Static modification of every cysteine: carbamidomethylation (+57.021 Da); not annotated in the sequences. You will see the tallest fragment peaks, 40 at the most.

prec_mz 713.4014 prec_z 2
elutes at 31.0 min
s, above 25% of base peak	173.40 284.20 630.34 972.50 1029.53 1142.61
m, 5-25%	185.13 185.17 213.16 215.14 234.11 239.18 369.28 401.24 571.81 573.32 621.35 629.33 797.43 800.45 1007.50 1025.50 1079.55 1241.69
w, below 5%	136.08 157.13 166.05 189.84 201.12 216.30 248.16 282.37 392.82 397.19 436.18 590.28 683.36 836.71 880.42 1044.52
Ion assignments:
- 248.16: y2 +TK
- 573.32: y5 +PEV
- 630.34: y6 +G
- 800.45: y8 +GI
- 972.50: y10 +GD
- 1029.53: y11 +G
- 1142.61: y12 +I
- 571.81: y12^2
- 621.35: y13^2 +V
- 185.13: b2 +IA
- 284.20: b3 +V
- 683.36: b8
- 157.13: a2
- 185.17: int(VI-28)
- 201.12: int(VT)
- 213.16: int(VI)
Possible peptides:
#1 IAVIGGDGIGPEVTK (99%)
Chemical formula: C63H108N16O21; Calculated mass: 1424.7875 Da; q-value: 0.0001; Protein: 3-isopropylmalate dehydrogenase (leuB, A0A0D8FWL2); Order taken from the database: I1-A2, G6-D7, P11-V13, T14-K15

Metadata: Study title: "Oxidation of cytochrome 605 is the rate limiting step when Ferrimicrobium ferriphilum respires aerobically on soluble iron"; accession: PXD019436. The sample is from Ferrimicrobium acidiphilum DSM 19497. Digestion was done with trypsin. Data were collected with HCD fragmentation on Orbitrap Fusion.